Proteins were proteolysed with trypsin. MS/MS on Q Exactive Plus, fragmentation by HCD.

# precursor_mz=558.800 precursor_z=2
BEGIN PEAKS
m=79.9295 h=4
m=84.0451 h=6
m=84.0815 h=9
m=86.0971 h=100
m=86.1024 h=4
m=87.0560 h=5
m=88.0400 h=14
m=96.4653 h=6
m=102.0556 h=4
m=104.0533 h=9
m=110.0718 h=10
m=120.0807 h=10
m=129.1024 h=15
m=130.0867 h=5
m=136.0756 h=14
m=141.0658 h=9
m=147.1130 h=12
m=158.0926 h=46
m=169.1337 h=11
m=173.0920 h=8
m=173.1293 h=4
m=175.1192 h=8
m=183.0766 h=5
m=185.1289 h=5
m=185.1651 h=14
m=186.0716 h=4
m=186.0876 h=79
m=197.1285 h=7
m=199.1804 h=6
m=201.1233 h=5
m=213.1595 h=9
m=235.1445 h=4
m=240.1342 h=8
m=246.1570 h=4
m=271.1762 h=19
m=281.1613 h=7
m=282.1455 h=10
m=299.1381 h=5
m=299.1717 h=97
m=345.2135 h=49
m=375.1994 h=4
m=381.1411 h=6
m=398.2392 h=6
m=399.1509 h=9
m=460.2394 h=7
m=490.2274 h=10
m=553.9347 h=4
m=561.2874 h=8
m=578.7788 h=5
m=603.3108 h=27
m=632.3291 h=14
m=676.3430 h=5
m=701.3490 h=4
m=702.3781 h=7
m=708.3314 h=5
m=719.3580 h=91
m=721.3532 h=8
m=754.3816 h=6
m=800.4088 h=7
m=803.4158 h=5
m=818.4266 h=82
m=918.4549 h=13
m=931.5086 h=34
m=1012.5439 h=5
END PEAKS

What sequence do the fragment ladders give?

The precursor's neutral mass is 1115.585 Da, given m/z 558.800 and charge 2+.

y-ion series, C-terminus onward, starting at 19.018 (water plus a proton):
y1 147.1130: +128.0952 = K
y3 345.2135: +198.1005 = possibly P + T
y4 460.2394: +115.0259 = D
y5 561.2874: +101.0480 = T
y6 632.3291: +71.0417 = A
y7 719.3580: +87.0289 = S
y8 818.4266: +99.0686 = V
y9 931.5086: +113.0820 = L/I
What is left from the last y ion to MH+: 185.08 = possibly A + N, or G + Q

b ladder (N-terminus first), start = proton (1.007):
b2 186.0876: +185.0803 = possibly A + N, or G + Q
b3 299.1717: +113.0841 = L/I
b4 398.2392: +99.0675 = V

Result: <185.0803>LVSATD<198.1005>K, incomplete where a mass is shown. Each L may be isoleucine.

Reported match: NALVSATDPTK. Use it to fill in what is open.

The gap of 185.0803 is NA, calculated 185.080.
The gap of 198.1005 is PT, calculated 198.100.
Whole peptide: calculated 1115.582 Da, measured 1115.585.

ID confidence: very high, 99%
Marked peaks: 84.0815 K-NH3 immonium | 86.0971 L/I immonium | 87.0560 a1 | 88.0400 D immonium | 129.1024 y1-H2O | 130.0867 y1-NH3 | 147.1130 y1 | 158.0926 a2 | 173.0920 AT internal | 185.1289 AL internal | 185.1651 LV-CO internal | 186.0876 b2 | 213.1595 LV internal | 271.1762 a3 | 281.1613 b3-H2O | 282.1455 b3-NH3 | 299.1717 b3 | 345.2135 y3 | 398.2392 b4 | 460.2394 y4 | 561.2874 y5 | 632.3291 y6 | 701.3490 y7-H2O | 719.3580 y7 | 800.4088 y8-H2O | 818.4266 y8 | 931.5086 y9
Another precursor seems to contribute: EADTVIDEAR, 2+, precursor 559.77. Ions: 175.1192 y1 | 246.1570 y2 | 375.1994 y3 | 490.2274 y4 | 603.3108 y5 | 702.3781 y6 | 918.4549 y8